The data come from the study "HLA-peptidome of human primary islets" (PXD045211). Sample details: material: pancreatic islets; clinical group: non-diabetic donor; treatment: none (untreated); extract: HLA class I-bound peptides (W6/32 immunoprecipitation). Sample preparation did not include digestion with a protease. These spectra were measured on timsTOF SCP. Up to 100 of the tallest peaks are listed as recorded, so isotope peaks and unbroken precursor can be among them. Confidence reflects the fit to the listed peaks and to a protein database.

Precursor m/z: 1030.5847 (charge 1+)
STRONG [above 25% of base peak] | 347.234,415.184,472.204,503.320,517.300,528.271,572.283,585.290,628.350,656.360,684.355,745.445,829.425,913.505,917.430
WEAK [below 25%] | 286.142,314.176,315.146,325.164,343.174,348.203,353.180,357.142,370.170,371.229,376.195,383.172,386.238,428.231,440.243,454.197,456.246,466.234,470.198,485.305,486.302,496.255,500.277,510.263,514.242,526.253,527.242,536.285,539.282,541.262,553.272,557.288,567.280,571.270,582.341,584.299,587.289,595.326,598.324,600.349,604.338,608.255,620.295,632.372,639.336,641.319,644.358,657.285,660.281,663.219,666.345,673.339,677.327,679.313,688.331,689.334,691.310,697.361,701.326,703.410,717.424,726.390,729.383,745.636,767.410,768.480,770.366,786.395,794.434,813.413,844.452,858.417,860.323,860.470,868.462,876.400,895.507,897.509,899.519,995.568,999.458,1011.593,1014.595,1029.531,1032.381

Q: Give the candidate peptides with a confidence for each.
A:
1. GLDIEGVKTV (99%)

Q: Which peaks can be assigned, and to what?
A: 286.142 -> b3 | 347.234 -> y3 | 386.238 -> internal-GVKT | 415.184 -> internal-DIEG | 485.305 -> y5-H2O | 486.302 -> y5-NH3 | 500.277 -> a5 | 503.320 -> y5 | 510.263 -> b5-H2O | 528.271 -> b5 | 557.288 -> a6 | 567.280 -> b6-H2O | 585.290 -> b6 | 632.372 -> y6 | 656.360 -> a7 | 666.345 -> b7-H2O | 684.355 -> b7 | 745.445 -> y7 | 794.434 -> b8-H2O | 860.470 -> y8 | 895.507 -> b9-H2O | 913.505 -> b9